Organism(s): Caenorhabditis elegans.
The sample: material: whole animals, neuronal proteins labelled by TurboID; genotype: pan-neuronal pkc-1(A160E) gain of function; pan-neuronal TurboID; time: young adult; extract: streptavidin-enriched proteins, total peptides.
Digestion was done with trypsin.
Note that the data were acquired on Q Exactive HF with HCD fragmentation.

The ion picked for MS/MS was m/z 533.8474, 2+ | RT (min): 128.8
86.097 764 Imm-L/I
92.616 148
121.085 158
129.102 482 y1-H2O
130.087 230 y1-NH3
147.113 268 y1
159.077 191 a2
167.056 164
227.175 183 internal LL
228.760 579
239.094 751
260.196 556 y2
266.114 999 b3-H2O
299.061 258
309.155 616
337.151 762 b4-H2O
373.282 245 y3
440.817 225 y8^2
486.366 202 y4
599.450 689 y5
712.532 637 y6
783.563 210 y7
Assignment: EGPALLLILK
Est. probability: 0.99
Precursor error: +0.4 ppm
Explained intensity: 71%
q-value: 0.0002
Protein: Inositol hexakisphosphate and diphosphoinositol-pentakisphosphate kinase (F46F11.1, P91309)
Protein's organism: Caenorhabditis elegans
Precursor neutral mass: 1065.680 Da
Order taken from the database: E1-G2